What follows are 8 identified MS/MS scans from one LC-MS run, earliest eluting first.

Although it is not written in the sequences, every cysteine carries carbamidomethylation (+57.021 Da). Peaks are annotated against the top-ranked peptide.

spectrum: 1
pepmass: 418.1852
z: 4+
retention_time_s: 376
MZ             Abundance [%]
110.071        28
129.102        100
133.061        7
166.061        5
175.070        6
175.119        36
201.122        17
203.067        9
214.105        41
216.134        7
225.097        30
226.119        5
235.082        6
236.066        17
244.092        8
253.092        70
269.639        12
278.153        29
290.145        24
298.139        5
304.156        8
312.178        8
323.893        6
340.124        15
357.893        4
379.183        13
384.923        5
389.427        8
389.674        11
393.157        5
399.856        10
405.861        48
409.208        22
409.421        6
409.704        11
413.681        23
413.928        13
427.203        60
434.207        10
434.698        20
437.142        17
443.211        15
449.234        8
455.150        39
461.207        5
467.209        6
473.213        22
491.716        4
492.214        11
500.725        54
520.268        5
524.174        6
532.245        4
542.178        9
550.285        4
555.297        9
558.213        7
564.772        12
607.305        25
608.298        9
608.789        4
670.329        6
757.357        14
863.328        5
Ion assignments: 175.119 -> y1 +R, 290.145 -> y2 +D, 427.203 -> y3 +H, 214.105 -> y3++, 555.297 -> y4 +K, 278.153 -> y4++, 670.329 -> y5 +D, 757.357 -> y6 +S, 379.183 -> y6++, 443.211 -> y7++ +Q, 500.725 -> y8++ +D, 564.772 -> y9++ +K, 405.861 -> y10+++ +S, 473.213 -> y12+++ +SD, 389.427 -> y13++++ +H, 253.092 -> b2 +DH, 340.124 -> b3 +S, 455.150 -> b4 +D, 542.178 -> b5 +S, 393.157 -> b7++ +KD, 558.213 -> b10++ +QSD, 269.639 -> y4-NH3++, 434.207 -> y7-H2O++, 434.698 -> y7-NH3++, 491.716 -> y8-H2O++, 492.214 -> y8-NH3++, 235.082 -> b2-H2O, 437.142 -> b4-H2O, 524.174 -> b5-H2O, 225.097 -> a2, 413.681 -> precursor-H2O++++, 413.928 -> precursor-NH3++++, 175.070 -> internal-SD-CO, 203.067 -> internal-SD, 216.134 -> internal-SK, 244.092 -> internal-DQ, 110.071 -> H immonium, 389.674 -> y13++++ 13C
Peptide call: DHSDSKDQSDKHDR, probability 99%
Chemical formula: C64H100N24O29; Bonds covered: 13 of 13; Order not fixed by the main ion series: none

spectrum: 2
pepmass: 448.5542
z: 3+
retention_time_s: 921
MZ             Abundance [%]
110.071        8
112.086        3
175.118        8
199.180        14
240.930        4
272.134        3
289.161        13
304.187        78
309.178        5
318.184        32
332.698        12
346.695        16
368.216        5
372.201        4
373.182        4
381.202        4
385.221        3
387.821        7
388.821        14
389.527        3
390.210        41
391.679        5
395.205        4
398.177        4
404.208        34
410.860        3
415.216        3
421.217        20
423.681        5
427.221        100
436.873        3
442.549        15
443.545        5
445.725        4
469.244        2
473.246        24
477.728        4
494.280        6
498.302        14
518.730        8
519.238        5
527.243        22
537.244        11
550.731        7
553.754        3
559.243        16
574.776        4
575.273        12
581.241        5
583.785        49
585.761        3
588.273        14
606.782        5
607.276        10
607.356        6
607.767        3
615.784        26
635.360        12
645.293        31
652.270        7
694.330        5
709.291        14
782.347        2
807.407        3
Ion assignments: 175.118 -> y1 +R, 289.161 -> y2 +N, 390.210 -> y3 +T, 537.244 -> y4 +M(ox), 652.270 -> y5 +D, 709.291 -> y6 +G, 423.681 -> y7++ +H, 559.243 -> y9++ +RD, 615.784 -> y10++ +I, 410.860 -> y10+++, 498.302 -> b4, 635.360 -> b5 +H, 318.184 -> b5++, 346.695 -> b6++ +G, 807.407 -> b7 +D, 404.208 -> b7++, 477.728 -> b8++ +M(ox), 272.134 -> y2-NH3, 372.201 -> y3-H2O, 373.182 -> y3-NH3, 473.246 -> y4-CH4SO, 519.238 -> y4-H2O, 588.273 -> y5-CH4SO, 645.293 -> y6-CH4SO, 782.347 -> y7-CH4SO, 391.679 -> y7-CH4SO++, 527.243 -> y9-CH4SO++, 550.731 -> y9-NH3++, 583.785 -> y10-CH4SO++, 606.782 -> y10-H2O++, 607.276 -> y10-NH3++, 309.178 -> b5-H2O++, 395.205 -> b7-H2O++, 199.180 -> a2, 427.221 -> precursor-CH4SO+++, 442.549 -> precursor-H2O+++, 385.221 -> internal-IRD, 110.071 -> H immonium, 112.086 -> R-NH3 immonium
Peptide call: IIRDHGDM(ox)TNR, probability 99%
Chemical formula: C53H90N20O19S; Bonds covered: 9 of 10; Order not fixed by the main ion series: R3-D4

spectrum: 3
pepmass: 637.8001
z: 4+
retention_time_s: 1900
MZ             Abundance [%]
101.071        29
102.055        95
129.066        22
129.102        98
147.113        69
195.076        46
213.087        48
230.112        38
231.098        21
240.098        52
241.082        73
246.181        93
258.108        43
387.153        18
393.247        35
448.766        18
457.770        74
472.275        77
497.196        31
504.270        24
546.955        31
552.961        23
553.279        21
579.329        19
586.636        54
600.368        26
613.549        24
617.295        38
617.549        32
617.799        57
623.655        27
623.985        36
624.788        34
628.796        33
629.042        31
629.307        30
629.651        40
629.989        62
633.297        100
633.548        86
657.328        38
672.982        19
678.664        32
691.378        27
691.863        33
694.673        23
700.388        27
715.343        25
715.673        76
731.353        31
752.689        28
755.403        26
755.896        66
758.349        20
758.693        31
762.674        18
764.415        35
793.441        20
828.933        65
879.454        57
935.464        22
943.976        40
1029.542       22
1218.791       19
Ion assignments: 147.113 -> y1 +K, 246.181 -> y2 +V, 472.275 -> y4 +PE, 600.368 -> y5 +K, 393.247 -> y7++ +GK, 457.770 -> y8++ +E, 1029.542 -> y9 +D, 579.329 -> y10++ +K, 700.388 -> y12++ +QN, 764.415 -> y13++ +Q, 828.933 -> y14++ +E, 552.961 -> y14+++, 879.454 -> y15++ +T, 586.636 -> y15+++, 943.976 -> y16++ +E, 629.651 -> y16+++, 678.664 -> y17+++ +M(ox), 258.108 -> b2 +QE, 387.153 -> b3 +E, 129.102 -> y1-H2O, 448.766 -> y8-H2O++, 691.378 -> y12-H2O++, 691.863 -> y12-NH3++, 755.403 -> y13-H2O++, 755.896 -> y13-NH3++, 935.464 -> y16-NH3++, 240.098 -> b2-H2O, 241.082 -> b2-NH3, 497.196 -> b4-H2O, 101.071 -> a1, 230.112 -> a2, 633.297 -> precursor-H2O++++, 633.548 -> precursor-NH3++++, 213.087 -> internal-ET-H2O, 231.098 -> internal-ET, 102.055 -> E immonium, 629.989 -> y16+++ 13C
Peptide call: QEEQM(ox)ETEQQNKDEGKKPEVK, probability 99%
Chemical formula: C103H170N30O43S; Bonds covered: 16 of 20; Order not fixed by the main ion series: Q1-E2, Q10-N11, G15-K16, P18-E19

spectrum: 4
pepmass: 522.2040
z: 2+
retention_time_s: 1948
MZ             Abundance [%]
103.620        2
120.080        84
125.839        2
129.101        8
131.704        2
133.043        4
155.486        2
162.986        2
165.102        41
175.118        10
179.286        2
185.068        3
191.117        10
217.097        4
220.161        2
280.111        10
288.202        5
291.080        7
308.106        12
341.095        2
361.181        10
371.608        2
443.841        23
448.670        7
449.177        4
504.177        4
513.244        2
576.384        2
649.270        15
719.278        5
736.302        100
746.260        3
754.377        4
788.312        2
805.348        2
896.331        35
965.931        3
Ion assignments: 175.118 -> y1 +R, 361.181 -> y3 +GE, 649.270 -> y5 +QC, 736.302 -> y6 +S, 896.331 -> y7 +C, 448.670 -> y7++, 308.106 -> b2 +FC, 719.278 -> y6-NH3, 280.111 -> a2, 120.080 -> F immonium, 133.043 -> C(cam) immonium
Peptide call: FCSQCGER, probability 99%
Chemical formula: C40H62N14O15S2; Bonds covered: 5 of 7; Order not fixed by the main ion series: Q4-C5, G6-E7

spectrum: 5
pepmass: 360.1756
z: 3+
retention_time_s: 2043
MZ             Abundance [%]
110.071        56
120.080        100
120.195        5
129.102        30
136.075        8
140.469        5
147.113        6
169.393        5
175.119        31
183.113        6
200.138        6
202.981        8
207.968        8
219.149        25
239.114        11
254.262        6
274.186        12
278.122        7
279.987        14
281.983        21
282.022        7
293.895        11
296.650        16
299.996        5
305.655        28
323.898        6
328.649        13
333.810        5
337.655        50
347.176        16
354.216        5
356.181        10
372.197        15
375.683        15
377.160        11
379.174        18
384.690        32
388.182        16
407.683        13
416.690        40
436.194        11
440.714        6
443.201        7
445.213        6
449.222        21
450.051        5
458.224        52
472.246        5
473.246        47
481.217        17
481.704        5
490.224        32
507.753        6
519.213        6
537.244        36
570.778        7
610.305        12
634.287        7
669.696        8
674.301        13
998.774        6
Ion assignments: 175.119 -> y1 +R, 436.194 -> y3 +NM(ox), 537.244 -> y4 +T, 674.301 -> y5 +H, 337.655 -> y5++, 388.182 -> y6++ +T, 416.690 -> y7++ +G, 490.224 -> y8++ +F, 372.197 -> y3-CH4SO, 473.246 -> y4-CH4SO, 610.305 -> y5-CH4SO, 305.655 -> y5-CH4SO++, 328.649 -> y5-H2O++, 356.181 -> y6-CH4SO++, 379.174 -> y6-H2O++, 384.690 -> y7-CH4SO++, 407.683 -> y7-H2O++, 458.224 -> y8-CH4SO++, 481.217 -> y8-H2O++, 219.149 -> a2, 239.114 -> internal-TH, 443.201 -> internal-FGTH, 110.071 -> H immonium, 120.080 -> F immonium
Peptide call: VFGTHTNM(ox)R, probability 99%
Chemical formula: C45H71N15O14S; Bonds covered: 7 of 8; Order not fixed by the main ion series: N7-M8

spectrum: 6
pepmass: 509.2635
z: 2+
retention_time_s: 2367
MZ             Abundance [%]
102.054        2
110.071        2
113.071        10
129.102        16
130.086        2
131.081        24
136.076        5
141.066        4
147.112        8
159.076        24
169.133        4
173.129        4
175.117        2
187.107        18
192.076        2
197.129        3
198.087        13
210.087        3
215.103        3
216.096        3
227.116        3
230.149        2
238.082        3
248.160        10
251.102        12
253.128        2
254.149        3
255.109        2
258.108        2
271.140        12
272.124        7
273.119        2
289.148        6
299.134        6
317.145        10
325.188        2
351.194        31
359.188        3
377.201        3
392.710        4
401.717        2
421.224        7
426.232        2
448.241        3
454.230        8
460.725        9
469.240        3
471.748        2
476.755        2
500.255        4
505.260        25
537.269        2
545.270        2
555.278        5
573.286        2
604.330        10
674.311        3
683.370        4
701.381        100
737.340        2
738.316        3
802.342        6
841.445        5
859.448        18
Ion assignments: 147.112 -> y1 +K, 248.160 -> y2 +T, 377.201 -> y3 +E, 448.241 -> y4 +A, 505.260 -> y5 +G, 604.330 -> y6 +V, 701.381 -> y7 +P, 351.194 -> y7++, 401.717 -> y8++ +T, 859.448 -> y9 +G, 159.076 -> b2 +GT, 216.096 -> b3 +G, 317.145 -> b4 +T, 129.102 -> y1-H2O, 130.086 -> y1-NH3, 230.149 -> y2-H2O, 359.188 -> y3-H2O, 683.370 -> y7-H2O, 392.710 -> y8-H2O++, 841.445 -> y9-H2O, 421.224 -> y9-H2O++, 471.748 -> y10-H2O++, 141.066 -> b2-H2O, 198.087 -> b3-H2O, 299.134 -> b4-H2O, 131.081 -> a2, 289.148 -> a4, 500.255 -> precursor-H2O++, 169.133 -> internal-PV-CO, 197.129 -> internal-PV, 254.149 -> internal-PVG, 258.108 -> internal-GAE, 325.188 -> internal-PVGA, 454.230 -> internal-PVGAE, 555.278 -> internal-PVGAET, 102.054 -> E immonium
Peptide call: GTGTPVGAETK, probability 99%
Chemical formula: C42H72N12O17; Bonds covered: 9 of 10; Order not fixed by the main ion series: G1-T2

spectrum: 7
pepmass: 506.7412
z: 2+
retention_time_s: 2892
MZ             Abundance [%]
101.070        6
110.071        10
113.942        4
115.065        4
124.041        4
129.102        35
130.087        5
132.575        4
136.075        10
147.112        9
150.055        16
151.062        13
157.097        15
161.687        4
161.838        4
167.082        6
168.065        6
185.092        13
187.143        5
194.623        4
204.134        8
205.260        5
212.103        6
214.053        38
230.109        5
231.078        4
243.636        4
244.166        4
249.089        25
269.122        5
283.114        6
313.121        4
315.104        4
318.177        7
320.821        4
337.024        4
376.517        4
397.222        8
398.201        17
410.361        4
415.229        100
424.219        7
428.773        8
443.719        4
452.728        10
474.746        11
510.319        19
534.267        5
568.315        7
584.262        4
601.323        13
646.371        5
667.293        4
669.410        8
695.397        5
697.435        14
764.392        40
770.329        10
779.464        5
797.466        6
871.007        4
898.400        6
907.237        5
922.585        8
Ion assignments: 147.112 -> y1 +K, 204.134 -> y2 +G, 318.177 -> y3 +N, 415.229 -> y4 +P, 764.392 -> y7 +YSV, 249.089 -> b2 +TM(ox), 129.102 -> y1-H2O, 130.087 -> y1-NH3, 398.201 -> y4-NH3, 185.092 -> b2-CH4SO, 231.078 -> b2-H2O, 269.122 -> internal-PNG, 136.075 -> Y immonium
Peptide call: TM(ox)YSVPNGK, probability 99%
Chemical formula: C43H69N11O15S; Bonds covered: 5 of 8; Order not fixed by the main ion series: T1-M2, Y3-V5

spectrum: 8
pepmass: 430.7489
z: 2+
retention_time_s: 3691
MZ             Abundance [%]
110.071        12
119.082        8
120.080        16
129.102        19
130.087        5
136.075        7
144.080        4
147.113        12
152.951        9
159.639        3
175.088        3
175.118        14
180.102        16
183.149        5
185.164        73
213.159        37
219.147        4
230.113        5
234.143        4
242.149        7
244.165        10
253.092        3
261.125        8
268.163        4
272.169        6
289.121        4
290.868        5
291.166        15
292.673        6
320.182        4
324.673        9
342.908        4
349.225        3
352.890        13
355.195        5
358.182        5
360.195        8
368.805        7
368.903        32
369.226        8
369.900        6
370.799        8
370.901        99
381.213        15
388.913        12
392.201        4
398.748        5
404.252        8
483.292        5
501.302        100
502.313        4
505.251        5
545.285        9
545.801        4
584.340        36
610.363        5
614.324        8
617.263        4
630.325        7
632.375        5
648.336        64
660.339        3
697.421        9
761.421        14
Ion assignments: 147.113 -> y1 +K, 234.143 -> y2 +S, 291.166 -> y3 +G, 404.252 -> y4 +L, 501.302 -> y5 +P, 648.336 -> y6 +M(ox), 324.673 -> y6++, 761.421 -> y7 +I, 381.213 -> y7++, 213.159 -> b2 +VI, 360.195 -> b3 +M(ox), 129.102 -> y1-H2O, 130.087 -> y1-NH3, 483.292 -> y5-H2O, 242.149 -> y5-H2O++, 584.340 -> y6-CH4SO, 630.325 -> y6-H2O, 292.673 -> y6-CH4SO++, 697.421 -> y7-CH4SO, 185.164 -> a2, 398.748 -> precursor-CH4SO++, 261.125 -> internal-IM(ox), 268.163 -> internal-PLG, 355.195 -> internal-PLGS, 358.182 -> internal-IM(ox)P
Peptide call: VIM(ox)PLGSK, probability 99%
Chemical formula: C38H69N9O11S; Bonds covered: 7 of 7; Order not fixed by the main ion series: none

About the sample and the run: The sample under study is from Homo sapiens. Proteins were proteolysed with trypsin. Ion dissociation was performed by HCD.